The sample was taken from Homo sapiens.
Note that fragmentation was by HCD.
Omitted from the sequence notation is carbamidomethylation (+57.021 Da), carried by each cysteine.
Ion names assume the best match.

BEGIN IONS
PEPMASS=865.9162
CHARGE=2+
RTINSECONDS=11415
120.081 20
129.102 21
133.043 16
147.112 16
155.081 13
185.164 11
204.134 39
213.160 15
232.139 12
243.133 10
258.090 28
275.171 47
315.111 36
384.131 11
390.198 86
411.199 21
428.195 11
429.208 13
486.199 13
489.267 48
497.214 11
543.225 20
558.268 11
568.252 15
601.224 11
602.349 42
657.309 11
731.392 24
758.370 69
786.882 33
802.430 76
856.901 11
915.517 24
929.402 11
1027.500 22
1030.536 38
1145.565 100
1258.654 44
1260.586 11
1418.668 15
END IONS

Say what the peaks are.
147.112  y1 +K
204.134  y2 +G
275.171  y3 +A
390.198  y4 +D
489.267  y5 +V
602.349  y6 +L
731.392  y7 +E
802.430  y8 +A
915.517  y9 +I
1030.536  y10 +D
1145.565  y11 +D
1258.654  y12 +L
758.370  y14++ +PC
786.882  y15++ +G
929.402  b9
129.102  y1-H2O
568.252  b6-H2O
155.081  int GP
185.164  int LV-CO
213.160  int LV
243.133  int EL
258.090  int PC
315.111  int GPC
428.195  int GPCL
486.199  int PCLD
601.224  int PCLDD
133.043  imm C(cam)

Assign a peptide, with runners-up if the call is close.
#1 ASGPCLDDIAELVDAGK [confident]